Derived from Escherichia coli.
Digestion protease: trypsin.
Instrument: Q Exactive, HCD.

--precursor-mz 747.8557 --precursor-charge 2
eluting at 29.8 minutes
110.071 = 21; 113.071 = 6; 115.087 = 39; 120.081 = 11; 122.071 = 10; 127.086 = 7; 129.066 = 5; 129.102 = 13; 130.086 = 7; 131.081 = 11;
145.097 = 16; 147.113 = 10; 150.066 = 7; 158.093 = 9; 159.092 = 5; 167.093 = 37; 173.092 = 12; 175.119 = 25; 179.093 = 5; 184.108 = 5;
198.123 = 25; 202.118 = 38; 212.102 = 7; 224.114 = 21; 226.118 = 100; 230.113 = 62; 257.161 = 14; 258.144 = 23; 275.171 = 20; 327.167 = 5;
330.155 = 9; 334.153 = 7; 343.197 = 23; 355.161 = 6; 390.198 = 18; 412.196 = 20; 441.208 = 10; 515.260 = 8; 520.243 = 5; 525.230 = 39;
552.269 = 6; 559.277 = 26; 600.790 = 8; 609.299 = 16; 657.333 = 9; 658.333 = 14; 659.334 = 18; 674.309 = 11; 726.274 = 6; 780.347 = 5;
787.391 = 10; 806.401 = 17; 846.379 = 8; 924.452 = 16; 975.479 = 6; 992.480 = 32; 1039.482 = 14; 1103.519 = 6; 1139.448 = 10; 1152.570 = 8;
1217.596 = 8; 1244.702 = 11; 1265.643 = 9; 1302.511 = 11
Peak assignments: Imm-F 120.081, b1 129.066, y1-H2O 129.102, y1-NH3 130.086, y1 147.113, Imm-W 159.092, a2 202.118, b2-H2O 212.102, b2 230.113, y2-H2O 257.161, y2-NH3 258.144, y2 275.171, b3 327.167, y3 390.198, internal PQW 412.196, internal PQWFV 658.333
Sequences that fit:
#1 [Carbamidomethyl]-ATPQWFVSMDQK, fairly confident
Error: -0.3 ppm
Bond coverage: 6 of 11
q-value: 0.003
Source protein: Isoleucine--tRNA ligase (ileS, Q8XA49)
Taxon: Escherichia coli